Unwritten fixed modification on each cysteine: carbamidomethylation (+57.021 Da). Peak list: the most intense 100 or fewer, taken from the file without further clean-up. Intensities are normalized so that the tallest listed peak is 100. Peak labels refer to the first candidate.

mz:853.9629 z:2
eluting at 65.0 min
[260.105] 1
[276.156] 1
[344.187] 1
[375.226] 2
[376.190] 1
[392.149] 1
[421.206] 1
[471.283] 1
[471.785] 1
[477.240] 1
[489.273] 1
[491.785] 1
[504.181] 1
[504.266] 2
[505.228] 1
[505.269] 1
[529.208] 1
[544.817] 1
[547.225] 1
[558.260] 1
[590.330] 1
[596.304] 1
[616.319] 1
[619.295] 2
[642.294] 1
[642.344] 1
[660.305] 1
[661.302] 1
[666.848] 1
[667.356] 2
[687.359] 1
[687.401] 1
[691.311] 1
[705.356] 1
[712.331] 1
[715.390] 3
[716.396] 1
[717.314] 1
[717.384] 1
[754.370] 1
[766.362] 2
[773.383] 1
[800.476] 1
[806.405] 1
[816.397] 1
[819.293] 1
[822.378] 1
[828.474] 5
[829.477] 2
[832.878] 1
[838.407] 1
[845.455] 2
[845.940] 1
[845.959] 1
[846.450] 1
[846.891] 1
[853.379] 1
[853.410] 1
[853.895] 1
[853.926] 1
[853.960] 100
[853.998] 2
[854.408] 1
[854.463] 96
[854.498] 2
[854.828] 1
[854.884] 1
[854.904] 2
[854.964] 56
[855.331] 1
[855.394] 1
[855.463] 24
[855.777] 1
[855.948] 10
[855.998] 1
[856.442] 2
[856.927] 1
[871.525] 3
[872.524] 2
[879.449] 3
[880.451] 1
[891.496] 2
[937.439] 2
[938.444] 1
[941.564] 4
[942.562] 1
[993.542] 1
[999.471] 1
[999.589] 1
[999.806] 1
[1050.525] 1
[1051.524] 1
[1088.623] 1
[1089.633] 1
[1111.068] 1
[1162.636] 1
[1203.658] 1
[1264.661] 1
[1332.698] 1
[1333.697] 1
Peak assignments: 276.156 -> y2, 375.226 -> y3, 376.190 -> internal LFD, 392.149 -> internal FDE, 471.283 -> b8++, 471.785 -> b8++ isotope, 489.273 -> internal ILFD, 504.266 -> y4, 505.228 -> internal LFDE, 505.269 -> y4 isotope, 544.817 -> b9++, 616.319 -> b5, 619.295 -> y5, 666.848 -> b11++, 715.390 -> b6, 716.396 -> b6 isotope, 766.362 -> y6, 800.476 -> a7, 828.474 -> b7, 829.477 -> b7 isotope, 845.455 -> p-NH3++, 845.959 -> p-NH3++ isotope, 853.960 -> p++, 854.463 -> p++ isotope, 879.449 -> y7, 880.451 -> y7 isotope, 941.564 -> b8, 942.562 -> b8 isotope, 1088.623 -> b9, 1089.633 -> b9 isotope, 1162.636 -> y10, 1203.658 -> b10, 1332.698 -> b11, 1333.697 -> b11 isotope
Candidate peptides:
* RQPYAVILFDEVEK | 99%
Formula: C79H123N19O23
Calculated mass: 1705.9039 Da
Mass error: +4.3 ppm
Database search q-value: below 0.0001
Neutral mass: 1705.911 Da
Residues whose order the peaks leave open: R1-Y4, E13-K14

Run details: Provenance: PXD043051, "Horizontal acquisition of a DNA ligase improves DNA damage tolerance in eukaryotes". The sample material stems from Adineta vaga. Recorded for this sample: material: whole animal soluble protein extract. The digest was prepared with trypsin. MS/MS acquired on timsTOF Pro.